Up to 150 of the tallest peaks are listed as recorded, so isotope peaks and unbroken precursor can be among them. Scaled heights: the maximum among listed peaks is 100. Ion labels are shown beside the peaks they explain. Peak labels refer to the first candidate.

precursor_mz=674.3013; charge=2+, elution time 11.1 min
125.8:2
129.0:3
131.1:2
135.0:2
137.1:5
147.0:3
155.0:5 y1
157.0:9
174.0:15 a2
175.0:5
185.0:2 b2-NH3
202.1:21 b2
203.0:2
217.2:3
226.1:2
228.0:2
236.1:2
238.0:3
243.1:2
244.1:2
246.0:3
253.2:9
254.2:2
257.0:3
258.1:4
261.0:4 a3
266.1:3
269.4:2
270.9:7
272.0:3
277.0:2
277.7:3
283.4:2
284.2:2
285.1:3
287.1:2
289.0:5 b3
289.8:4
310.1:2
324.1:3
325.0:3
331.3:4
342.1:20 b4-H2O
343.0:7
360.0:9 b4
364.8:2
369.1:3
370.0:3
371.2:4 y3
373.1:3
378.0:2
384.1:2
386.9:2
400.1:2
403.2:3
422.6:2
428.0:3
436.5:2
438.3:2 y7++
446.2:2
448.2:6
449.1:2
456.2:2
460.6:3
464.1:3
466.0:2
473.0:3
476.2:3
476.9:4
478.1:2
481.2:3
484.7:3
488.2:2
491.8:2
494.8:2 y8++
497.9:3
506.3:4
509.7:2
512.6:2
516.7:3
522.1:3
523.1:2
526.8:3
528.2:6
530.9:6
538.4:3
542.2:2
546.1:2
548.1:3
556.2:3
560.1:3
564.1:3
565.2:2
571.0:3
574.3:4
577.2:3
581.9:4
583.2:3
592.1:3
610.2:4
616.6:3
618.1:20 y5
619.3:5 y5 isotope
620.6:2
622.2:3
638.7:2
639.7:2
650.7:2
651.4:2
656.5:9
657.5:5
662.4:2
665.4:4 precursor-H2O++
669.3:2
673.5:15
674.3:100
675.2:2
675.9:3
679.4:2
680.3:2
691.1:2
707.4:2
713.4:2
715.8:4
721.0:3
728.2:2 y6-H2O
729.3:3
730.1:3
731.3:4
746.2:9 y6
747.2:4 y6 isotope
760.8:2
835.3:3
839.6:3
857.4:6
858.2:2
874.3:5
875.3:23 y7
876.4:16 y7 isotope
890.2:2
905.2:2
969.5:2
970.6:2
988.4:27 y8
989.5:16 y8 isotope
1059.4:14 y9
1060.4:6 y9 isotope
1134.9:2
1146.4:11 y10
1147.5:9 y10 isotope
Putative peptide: NSSAIEQSC[Carbamidomethyl]SEK[Label:13C(6)15N(2)]
P(correct): 99%
Modifications: carbamidomethylation on C9 and a heavy SILAC label on K12 | Theoretical neutral mass: 1346.5864 Da | Intensity explained: 35% | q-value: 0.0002 | Protein match: SWI5-dependent HO expression protein 3 (SHE3, P38272) | Observed mass: 1346.588 Da

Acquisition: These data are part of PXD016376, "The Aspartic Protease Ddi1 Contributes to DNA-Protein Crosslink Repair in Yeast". The material is from Saccharomyces cerevisiae. Sample details: material: chromatin fraction. Proteins were proteolysed with trypsin. Recorded with HCD fragmentation (instrument: Orbitrap Fusion). The fragment scans are low resolution (about ±0.5 m/z).